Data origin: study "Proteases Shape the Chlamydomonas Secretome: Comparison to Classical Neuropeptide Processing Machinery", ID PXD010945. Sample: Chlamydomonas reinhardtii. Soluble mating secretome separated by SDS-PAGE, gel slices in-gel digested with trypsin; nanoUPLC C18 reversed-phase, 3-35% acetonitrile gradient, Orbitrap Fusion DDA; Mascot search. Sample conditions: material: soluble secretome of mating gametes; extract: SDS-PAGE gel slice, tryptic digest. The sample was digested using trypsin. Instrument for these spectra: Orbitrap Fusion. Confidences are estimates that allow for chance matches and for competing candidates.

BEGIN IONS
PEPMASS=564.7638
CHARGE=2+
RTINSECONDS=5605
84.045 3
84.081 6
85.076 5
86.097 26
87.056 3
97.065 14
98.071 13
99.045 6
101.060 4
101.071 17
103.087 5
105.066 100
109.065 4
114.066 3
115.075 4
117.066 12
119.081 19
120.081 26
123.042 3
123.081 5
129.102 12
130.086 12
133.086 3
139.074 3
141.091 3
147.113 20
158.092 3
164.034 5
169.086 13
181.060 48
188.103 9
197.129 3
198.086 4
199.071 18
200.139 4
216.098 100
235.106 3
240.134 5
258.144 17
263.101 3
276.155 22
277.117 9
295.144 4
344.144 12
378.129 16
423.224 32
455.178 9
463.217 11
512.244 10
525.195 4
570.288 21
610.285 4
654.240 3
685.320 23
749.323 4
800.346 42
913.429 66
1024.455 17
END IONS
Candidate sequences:
1) SQLDDFFEK (confidence 99%)
Mods: none
Precursor error: -0.4 ppm
From protein: Uncharacterized protein (CHLRE_16g677000v5, A0A2K3CVB0)
Species: Chlamydomonas reinhardtii
Precursor neutral mass: 1127.513 Da
Fragment matches:
- 147.113: y1
- 276.155: y2
- 423.224: y3
- 570.288: y4
- 685.320: y5
- 800.346: y6
- 913.429: y7
- 216.098: b2
- 129.102: y1-H2O
- 130.086: y1-NH3
- 258.144: y2-H2O
- 1024.455: y8-NH3
- 512.244: y8-H2O(2+)
- 198.086: b2-H2O
- 199.071: b2-NH3
- 188.103: a2
- 235.106: internal-DF-CO
- 263.101: internal-DF
- 277.117: internal-FE
- 295.144: internal-FF
- 344.144: internal-LDD
- 378.129: internal-DDF
- 525.195: internal-DDFF
- 84.045: imm. E-H2O
- 84.081: imm. K-NH3
- 86.097: imm. L/I
- 101.071: imm. Q
- 120.081: imm. F